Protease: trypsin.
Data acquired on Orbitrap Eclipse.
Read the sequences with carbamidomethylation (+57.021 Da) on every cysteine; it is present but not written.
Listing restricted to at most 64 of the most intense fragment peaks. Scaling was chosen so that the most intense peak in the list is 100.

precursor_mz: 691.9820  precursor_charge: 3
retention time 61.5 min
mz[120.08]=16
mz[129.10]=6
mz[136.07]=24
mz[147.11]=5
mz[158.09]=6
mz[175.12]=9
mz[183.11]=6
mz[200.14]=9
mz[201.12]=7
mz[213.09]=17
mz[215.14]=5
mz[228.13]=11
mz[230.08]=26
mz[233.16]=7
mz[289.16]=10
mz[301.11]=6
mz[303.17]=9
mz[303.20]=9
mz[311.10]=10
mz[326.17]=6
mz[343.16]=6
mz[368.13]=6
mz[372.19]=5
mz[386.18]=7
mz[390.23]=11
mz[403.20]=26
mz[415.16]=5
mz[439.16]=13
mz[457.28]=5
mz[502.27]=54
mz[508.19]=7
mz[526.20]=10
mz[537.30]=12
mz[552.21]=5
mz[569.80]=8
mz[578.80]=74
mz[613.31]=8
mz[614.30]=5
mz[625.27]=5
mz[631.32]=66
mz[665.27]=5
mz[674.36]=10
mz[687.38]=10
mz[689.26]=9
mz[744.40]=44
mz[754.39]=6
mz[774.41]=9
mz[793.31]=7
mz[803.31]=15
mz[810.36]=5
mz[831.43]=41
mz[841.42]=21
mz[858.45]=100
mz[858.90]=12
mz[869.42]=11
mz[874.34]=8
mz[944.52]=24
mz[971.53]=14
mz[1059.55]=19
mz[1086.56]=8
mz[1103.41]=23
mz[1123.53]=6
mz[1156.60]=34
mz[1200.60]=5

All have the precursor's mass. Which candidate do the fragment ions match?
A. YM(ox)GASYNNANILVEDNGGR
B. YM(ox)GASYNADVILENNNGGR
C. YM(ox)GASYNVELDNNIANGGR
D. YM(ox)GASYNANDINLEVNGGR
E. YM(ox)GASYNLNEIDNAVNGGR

Candidate D. Matched b and y ions per candidate: 10 for A, 11 for B, 9 for C, 18 for D and 10 for E.

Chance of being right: 99%
Identified fragments:
ion	m/z
imm. Y	136.07
y1-NH3	158.09
y1	175.12
int IN-CO	200.14
int IN	228.13
int ND	230.08
y3	289.16
int AND	301.11
b2	311.10
int NDI	343.16
b3	368.13
y4-NH3	386.18
y4	403.20
int NAND	415.16
b4	439.16
y5	502.27
b5-H2O	508.19
b5	526.20
y6-H2O	613.31
b6-CH4SO	625.27
y6	631.32
b6	689.26
y7	744.40
b7	803.31
y8-NH3	841.42
y8	858.45
b8	874.34
y9	971.53
y10	1086.56
b10	1103.41
y11	1200.60